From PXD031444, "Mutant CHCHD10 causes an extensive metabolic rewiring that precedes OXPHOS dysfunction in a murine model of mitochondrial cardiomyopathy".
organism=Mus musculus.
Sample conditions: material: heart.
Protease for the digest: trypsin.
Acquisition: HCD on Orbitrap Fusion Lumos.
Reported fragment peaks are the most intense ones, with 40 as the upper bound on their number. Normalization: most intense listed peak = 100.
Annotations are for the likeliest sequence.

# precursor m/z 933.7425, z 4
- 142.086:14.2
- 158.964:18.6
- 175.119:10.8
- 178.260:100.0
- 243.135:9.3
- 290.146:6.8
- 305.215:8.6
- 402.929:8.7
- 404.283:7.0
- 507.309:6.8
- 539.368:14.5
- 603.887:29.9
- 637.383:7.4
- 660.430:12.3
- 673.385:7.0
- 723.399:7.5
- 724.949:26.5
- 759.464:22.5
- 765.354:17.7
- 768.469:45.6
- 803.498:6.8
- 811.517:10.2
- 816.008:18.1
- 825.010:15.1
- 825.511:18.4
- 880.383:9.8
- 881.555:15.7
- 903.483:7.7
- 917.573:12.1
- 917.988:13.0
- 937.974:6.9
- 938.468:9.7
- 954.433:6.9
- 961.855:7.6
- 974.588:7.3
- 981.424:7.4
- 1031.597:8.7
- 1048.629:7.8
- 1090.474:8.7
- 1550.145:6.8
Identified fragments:
175.119 y1
243.135 internal-EL
290.146 y2
305.215 whole tag
404.283 b1
539.368 b4++
603.887 b5++
660.430 b6++
724.949 b7++
759.464 b8-H2O++
765.354 y6
768.469 b8++
803.498 internal-K[TMTpro]LQE
816.008 b9-H2O++
825.010 b9++
825.511 b9++ M+1
880.383 y7
881.555 b10++
981.424 y8
Match: [TMTpro]-VK[TMTpro]LQELESLIANLGTGDDM[Oxidation]VTDQAFEDR
ID confidence: probable
Modified residues: a TMTpro tag on the N-terminus, a TMTpro tag on K2 and oxidation on M19
Chemical formula: C148[13C]14H265N37[15N]4O56S
Precursor mass error: +5.0 ppm
Bonds covered: 13 of 27
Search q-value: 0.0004
Protein match: Laminin subunit gamma-1 (Lamc1, P02468)
Residues the ladder does not order: K2-Q4, A11-V20, Q23-E26